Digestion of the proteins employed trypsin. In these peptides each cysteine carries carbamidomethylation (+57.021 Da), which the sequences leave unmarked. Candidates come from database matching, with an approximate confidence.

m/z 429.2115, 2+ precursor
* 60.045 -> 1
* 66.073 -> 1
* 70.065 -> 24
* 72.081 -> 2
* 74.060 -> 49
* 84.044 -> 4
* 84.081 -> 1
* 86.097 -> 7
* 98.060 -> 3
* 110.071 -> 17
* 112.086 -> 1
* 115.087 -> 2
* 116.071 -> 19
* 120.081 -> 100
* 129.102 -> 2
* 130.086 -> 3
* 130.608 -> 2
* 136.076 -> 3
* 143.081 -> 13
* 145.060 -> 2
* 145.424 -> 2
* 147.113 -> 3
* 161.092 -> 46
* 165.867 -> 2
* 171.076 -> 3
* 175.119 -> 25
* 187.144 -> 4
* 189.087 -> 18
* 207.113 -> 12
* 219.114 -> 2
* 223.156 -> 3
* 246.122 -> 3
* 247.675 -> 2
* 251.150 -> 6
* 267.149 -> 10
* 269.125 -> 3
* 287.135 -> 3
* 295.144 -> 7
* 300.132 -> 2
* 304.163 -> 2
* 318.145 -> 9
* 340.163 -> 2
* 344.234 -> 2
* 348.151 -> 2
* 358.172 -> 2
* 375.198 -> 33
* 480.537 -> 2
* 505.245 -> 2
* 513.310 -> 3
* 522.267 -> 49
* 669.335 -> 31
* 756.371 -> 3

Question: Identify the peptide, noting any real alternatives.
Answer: TSFFAER
Confidence: confident
Also possible: n/a

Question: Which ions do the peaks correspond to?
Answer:
* 60.05 = immonium S
* 74.06 = a1
* 84.04 = immonium E-18
* 112.09 = immonium R-17
* 120.08 = immonium F
* 161.09 = a2
* 171.08 = b2-18
* 175.12 = y1
* 189.09 = b2
* 219.11 = internal-FA
* 267.15 = internal-FF-28
* 287.14 = y2-17
* 295.14 = internal-FF
* 304.16 = y2
* 318.15 = b3-18
* 358.17 = y3-17
* 375.20 = y3
* 505.25 = y4-17
* 522.27 = y4
* 669.34 = y5
* 756.37 = y6

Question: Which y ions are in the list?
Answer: y1, y2, y3, y4, y5 and y6.